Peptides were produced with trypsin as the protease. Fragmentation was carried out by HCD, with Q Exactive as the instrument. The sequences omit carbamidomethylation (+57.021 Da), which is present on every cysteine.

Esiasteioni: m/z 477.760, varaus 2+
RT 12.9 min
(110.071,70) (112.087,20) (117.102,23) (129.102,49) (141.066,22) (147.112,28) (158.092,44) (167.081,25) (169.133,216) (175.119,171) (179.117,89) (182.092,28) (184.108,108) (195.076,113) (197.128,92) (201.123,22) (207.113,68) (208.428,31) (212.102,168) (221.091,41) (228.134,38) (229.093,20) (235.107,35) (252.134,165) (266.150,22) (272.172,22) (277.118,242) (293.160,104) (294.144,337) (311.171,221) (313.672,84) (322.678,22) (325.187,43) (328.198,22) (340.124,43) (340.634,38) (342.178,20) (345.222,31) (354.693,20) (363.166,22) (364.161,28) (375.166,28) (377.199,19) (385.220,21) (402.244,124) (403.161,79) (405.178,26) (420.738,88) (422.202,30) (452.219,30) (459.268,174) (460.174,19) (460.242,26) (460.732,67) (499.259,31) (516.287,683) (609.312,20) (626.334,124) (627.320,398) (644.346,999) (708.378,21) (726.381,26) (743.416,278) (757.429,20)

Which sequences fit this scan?
1. NPVQGGGGLR (0.99)

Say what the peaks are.
644.346 -> y_7+ | 516.287 -> y_6+ | 627.320 -> y_7-NH3+ | 294.144 -> b_3-NH3+ | 743.416 -> y_8+ | 311.171 -> b_3+ | 169.133 -> internal PV-CO | 459.268 -> y_5+ | 175.119 -> y_1+ | 212.102 -> b_2+ | 402.244 -> y_4+ | 195.076 -> b_2-NH3+ | 184.108 -> a_2+ | 293.160 -> b_3-H2O+ | 197.128 -> internal PV | 420.738 -> y_9++ | 158.092 -> y_1-NH3+ | 325.187 -> internal PVQ | 228.134 -> internal VQ | 345.222 -> y_3+ | 499.259 -> y_6-NH3+ | 422.202 -> b_4-NH3+ | 726.381 -> y_8-NH3+ | 322.678 -> y_7++ | 328.198 -> y_3-NH3+ | 385.220 -> y_4-NH3+ | 342.178 -> internal VQGG | 112.087 -> immonium R-NH3 | 229.093 -> internal GGGG

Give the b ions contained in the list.
b2 and b3.

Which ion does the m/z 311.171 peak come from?
mz=311.171; ion=b_3+; description=the first 3 residues (NPV), charge 1+

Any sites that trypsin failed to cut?
No missed cleavages.

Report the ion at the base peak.
The peak at m/z 644.346 is assigned to y_7+, which represents the last 7 residues (QGGGGLR), charge 1+.